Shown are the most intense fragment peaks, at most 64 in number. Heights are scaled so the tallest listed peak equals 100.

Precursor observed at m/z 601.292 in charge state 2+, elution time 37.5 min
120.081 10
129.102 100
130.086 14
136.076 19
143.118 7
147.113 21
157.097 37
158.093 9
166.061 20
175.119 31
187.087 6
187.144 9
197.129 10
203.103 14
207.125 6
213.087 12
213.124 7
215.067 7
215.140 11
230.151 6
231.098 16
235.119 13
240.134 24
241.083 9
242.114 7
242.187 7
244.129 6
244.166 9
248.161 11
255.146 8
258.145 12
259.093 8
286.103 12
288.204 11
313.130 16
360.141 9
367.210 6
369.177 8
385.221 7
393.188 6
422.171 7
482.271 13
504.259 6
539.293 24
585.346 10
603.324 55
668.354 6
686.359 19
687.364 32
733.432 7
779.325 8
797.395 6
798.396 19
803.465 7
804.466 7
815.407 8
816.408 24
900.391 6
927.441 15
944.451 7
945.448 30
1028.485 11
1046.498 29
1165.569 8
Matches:
- [+43.0058]-LTEEFGPHTK - 99%
PTMs: carbamylation on the N-terminus; Elemental formula: C53H80N14O18; Matched intensity: 38%; Cleavages seen: 9 of 9
Peaks accounted for:
120.081,immonium F
129.102,a1
130.086,y1-NH3
147.113,y1
157.097,b1
230.151,a2
240.134,b2-H2O
248.161,y2
258.145,b2
360.141,TEE internal
367.210,y3-H2O
369.177,b3-H2O
385.221,y3
393.188,GPHT internal
482.271,y4
539.293,y5
668.354,y6-H2O
686.359,y6
797.395,y7-H2O
815.407,y7
944.451,y8

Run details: Sample species: Homo sapiens. Sample conditions: clinical group: histologically normal; time: adult; material: natural killer cells; extract: basic reversed-phase peptide fractionation; method: basic reversed-phase fractionation, LTQ Orbitrap Elite; fraction: 24. The sample was digested using trypsin. MS2 fragmentation method: HCD.